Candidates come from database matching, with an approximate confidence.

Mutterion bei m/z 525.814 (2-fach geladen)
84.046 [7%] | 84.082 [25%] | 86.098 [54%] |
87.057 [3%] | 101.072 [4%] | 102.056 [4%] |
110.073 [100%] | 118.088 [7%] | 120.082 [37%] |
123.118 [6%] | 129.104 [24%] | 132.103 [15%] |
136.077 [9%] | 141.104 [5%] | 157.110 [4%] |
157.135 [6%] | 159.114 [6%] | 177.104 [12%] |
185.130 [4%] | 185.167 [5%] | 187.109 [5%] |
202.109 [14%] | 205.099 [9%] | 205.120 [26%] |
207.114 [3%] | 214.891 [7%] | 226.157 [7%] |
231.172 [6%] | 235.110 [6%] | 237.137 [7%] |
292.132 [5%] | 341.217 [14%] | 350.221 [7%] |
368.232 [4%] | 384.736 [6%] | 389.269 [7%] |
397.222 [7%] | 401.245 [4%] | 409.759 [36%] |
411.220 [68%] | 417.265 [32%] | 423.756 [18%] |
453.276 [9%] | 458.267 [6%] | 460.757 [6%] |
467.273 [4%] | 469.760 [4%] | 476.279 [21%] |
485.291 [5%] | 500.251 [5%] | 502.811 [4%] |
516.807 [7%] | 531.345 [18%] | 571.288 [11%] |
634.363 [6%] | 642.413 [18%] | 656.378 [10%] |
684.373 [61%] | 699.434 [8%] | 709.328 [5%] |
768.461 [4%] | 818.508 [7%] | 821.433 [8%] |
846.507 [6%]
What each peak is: 118.088 -> y(1), 205.120 -> y(2), 634.363 -> y(6), 417.265 -> b(3), 642.413 -> b(5), 699.434 -> b(6), 350.221 -> b(6)++, 846.507 -> b(7), 423.756 -> b(7)++, 467.273 -> b(8)++, 187.109 -> y(2)-H2O, 341.217 -> b(6)-H2O++, 458.267 -> b(8)-H2O++, 389.269 -> a(3), 818.508 -> a(7), 516.807 -> p-H2O++, 292.132 -> int. GFS, 84.082 -> imm K-NH3, 86.098 -> imm L/I, 120.082 -> imm F
What it could be:
1. RLFPKGFSV [0.99]
Elemental formula: C51H79N13O11; Theoretical neutral mass: 1049.6022 Da; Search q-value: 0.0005; Order not shown by the fragments: R1-F3, P4-K5

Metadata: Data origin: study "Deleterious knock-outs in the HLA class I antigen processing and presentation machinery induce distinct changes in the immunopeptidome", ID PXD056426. Sampled organism(s): Homo sapiens. HLA-I complexes immunoprecipitated with cross-linked W6/32 antibody from 10^8 cells, C18 desalting, iRT spike-in; Easy-nLC 1200 with 450 mm C18 column, 120 min gradient, Q Exactive HF-X, DDA Top20 and DIA. Protease treatment was omitted before the peptides were measured. The fragments were produced by HCD.